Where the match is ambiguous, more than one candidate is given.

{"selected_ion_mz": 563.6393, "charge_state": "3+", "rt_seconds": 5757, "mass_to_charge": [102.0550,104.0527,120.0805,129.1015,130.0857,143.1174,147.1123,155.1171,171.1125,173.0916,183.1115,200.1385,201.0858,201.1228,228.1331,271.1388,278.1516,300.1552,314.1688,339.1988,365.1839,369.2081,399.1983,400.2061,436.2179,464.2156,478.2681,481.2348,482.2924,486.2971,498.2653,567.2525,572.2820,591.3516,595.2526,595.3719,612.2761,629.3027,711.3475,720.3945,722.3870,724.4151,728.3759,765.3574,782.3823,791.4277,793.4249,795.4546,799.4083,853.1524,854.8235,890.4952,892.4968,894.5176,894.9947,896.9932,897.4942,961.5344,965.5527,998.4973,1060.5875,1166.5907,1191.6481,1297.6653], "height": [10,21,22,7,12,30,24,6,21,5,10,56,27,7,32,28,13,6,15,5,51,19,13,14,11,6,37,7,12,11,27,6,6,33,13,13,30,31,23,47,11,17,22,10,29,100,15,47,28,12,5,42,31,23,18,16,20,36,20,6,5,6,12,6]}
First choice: NLNGVMVAVAELLSMK
Conf.: 99%
Could also be: -
PTMs: none; Chemical formula: C73H129N19O22S2; Error: -2.4 ppm; Intensity explained: 69%; Bond coverage: 13 of 15; Protein: Histone-lysine N-methyltransferase 2D (KMT2D, O14686); Taxon: Homo sapiens; Measured neutral mass: 1687.896 Da; Order taken from the database: N1-L2, N3-G4
What each peak is: immonium E = 102.0550, immonium M = 104.0527, y1-H2O = 129.1015, y1-NH3 = 130.0857, internal-VA-CO = 143.1174, y1 = 147.1123, internal-VA = 171.1125, internal-AE-CO = 173.0916, internal-LS-H2O = 183.1115, a2 = 200.1385, internal-AE = 201.0858, internal-LS = 201.1228, b2 = 228.1331, internal-NGV = 271.1388, y2 = 278.1516, internal-VAE = 300.1552, internal-AEL = 314.1688, y3 = 365.1839, b4 = 399.1983, y4 = 478.2681, b5-NH3 = 481.2348, b5 = 498.2653, y5 = 591.3516, b6-NH3 = 612.2761, b6 = 629.3027, b7-NH3 = 711.3475, y6 = 720.3945, y14-H2O^2 = 722.3870, b7 = 728.3759, b8-NH3 = 782.3823, y7 = 791.4277, b8 = 799.4083, y8 = 890.4952, y9 = 961.5344, y11 = 1191.6481

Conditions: The biological material was derived from Homo sapiens. Recorded for this sample: extract: whole proteome; method: triplex SILAC (light/medium/heavy), basic reversed-phase fractionation, Q Exactive; silac mix: light lenalidomide 1 uM, medium lenalidomide 10 uM, heavy DMSO; fraction: 16. Proteins were subjected to digestion with trypsin. MS/MS fragmentation: HCD.